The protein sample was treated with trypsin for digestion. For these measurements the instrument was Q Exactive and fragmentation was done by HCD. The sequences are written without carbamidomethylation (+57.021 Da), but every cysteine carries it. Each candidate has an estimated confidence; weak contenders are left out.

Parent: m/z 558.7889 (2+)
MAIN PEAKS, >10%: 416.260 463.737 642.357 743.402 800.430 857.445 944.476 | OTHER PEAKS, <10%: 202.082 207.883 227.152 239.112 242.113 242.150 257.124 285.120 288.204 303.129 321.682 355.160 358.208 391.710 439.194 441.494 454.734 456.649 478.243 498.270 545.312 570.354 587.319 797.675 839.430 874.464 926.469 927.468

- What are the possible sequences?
  ATSGGTPEQIR
Match probability: 0.99

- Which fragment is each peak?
  202.082 → internal SGG
242.113 → b3-H2O
242.150 → internal QI
288.204 → y2
303.129 → internal TSGG
321.682 → y5²⁺
355.160 → internal PEQ
391.710 → y7-H2O²⁺
416.260 → y3
463.737 → y9-H2O²⁺
545.312 → y4
642.357 → y5
743.402 → y6
800.430 → y7
839.430 → y8-H2O
857.445 → y8
926.469 → y9-H2O
927.468 → y9-NH3
944.476 → y9

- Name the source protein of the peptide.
  Importin subunit alpha-6 (KPNA5, O15131), residues 408 to 418 (other genes whose proteins hold it: 1).

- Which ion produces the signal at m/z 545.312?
  What appears at m/z 545.312 is y4, namely the last 4 residues (EQIR), charge 1+.